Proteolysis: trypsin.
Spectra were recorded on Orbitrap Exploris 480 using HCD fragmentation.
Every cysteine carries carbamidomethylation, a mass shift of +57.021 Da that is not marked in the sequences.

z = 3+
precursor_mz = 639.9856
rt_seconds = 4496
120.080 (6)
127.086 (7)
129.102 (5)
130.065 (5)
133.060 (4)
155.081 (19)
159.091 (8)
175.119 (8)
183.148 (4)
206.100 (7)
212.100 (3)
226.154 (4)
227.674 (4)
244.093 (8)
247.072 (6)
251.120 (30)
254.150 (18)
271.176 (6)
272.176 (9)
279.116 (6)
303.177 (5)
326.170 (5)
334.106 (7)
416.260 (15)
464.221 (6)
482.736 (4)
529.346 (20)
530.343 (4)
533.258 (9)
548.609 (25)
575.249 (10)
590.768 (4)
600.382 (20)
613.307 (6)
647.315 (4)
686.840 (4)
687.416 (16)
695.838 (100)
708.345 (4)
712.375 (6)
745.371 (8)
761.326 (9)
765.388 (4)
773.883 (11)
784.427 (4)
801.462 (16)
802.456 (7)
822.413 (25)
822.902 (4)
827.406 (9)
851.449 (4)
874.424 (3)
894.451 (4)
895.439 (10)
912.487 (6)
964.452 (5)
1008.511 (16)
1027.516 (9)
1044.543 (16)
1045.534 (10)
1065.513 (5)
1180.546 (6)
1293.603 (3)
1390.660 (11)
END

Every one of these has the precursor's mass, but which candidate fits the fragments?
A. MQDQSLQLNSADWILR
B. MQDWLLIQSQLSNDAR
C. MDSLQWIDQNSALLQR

Answer C: MDSLQWIDQNSALLQR. b and y ions matched: 1 for A, 1 for B and 13 for C.

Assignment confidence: firm, 99%
Explained peaks:
600.382	y5
529.346	y4
1044.543	y9
801.462	y7
687.416	y6
416.260	y3
575.249	b5
761.326	b6
1027.516	y9-NH3
175.119	y1
159.091	W immonium
334.106	b3
247.072	b2
912.487	y8-NH3
303.177	y2
784.427	y7-NH3
874.424	b7